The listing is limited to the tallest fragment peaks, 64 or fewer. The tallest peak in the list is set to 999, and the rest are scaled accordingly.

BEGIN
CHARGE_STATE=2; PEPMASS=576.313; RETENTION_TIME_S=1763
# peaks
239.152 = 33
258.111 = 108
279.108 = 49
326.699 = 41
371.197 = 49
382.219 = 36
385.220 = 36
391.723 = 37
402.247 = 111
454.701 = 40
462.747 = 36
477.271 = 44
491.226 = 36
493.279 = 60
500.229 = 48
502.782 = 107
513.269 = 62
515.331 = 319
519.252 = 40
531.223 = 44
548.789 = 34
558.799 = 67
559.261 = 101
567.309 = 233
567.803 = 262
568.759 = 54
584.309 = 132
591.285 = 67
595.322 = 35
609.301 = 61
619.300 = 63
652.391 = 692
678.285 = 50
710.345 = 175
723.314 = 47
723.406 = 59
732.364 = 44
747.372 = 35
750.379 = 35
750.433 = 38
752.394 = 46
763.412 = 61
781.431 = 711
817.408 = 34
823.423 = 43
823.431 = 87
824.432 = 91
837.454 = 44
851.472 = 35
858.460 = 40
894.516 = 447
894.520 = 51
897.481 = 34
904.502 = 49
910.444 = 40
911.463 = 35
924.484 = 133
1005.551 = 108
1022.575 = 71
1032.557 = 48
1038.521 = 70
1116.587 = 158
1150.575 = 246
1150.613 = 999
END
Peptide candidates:
- EQIEHLLNR (0.99)
Molecular formula: C49H82N16O16
Theoretical neutral mass: 1150.6095 Da
Intensity explained: 48%
Bonds covered: 6 of 8
Measured neutral mass: 1150.611 Da
Order not fixed by the main ion series: L7-R9
Ions assigned: y3 = 402.247; y4 = 515.331; y5 = 652.391; y5^2+ = 326.699; y6 = 781.431; y7 = 894.516; y8 = 1022.575; b2 = 258.111; b3 = 371.197; b6 = 750.379; y3-NH3 = 385.220; y6-H2O^2+ = 382.219; y8-NH3 = 1005.551; y8-H2O^2+ = 502.782; b6-H2O = 732.364; precursor-H2O^2+ = 567.309; precursor-NH3^2+ = 567.803; internal IEHL = 493.279

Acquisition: Sample origin: Adineta vaga. Sample details: material: whole animal soluble protein extract. Protease used: trypsin. Tandem mass spectra were obtained on timsTOF Pro.